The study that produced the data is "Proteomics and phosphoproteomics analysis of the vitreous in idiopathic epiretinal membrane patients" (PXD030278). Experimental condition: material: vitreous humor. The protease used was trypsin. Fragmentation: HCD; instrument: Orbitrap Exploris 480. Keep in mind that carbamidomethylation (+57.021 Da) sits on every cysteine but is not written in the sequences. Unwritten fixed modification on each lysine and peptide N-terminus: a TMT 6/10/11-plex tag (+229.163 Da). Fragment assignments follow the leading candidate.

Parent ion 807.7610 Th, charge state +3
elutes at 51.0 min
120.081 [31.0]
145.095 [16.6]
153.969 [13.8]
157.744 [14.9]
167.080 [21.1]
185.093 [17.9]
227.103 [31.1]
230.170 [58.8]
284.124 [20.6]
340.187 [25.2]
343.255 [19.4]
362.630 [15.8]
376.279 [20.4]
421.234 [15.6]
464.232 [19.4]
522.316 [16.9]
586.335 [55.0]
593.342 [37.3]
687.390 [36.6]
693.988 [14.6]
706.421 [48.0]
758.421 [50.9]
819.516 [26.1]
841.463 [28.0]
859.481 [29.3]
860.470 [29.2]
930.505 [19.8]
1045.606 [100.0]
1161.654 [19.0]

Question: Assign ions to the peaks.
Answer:
y5 593.342
y6 706.421
y7 819.516
y9 1045.606
b1 343.255
b3 586.335
b4 687.390
b5 758.421
b6 859.481
b7 930.505
b6-H2O 841.463
int. PE 227.103
int. PEL 340.187
immonium F 120.081
intact tag 230.170

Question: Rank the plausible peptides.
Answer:
1) LQDTATATTEDPELLAFLSR, probability 99%

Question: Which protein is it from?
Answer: GDP-fucose protein O-fucosyltransferase 4 (FUT11, Q495W5), residues 254 to 273.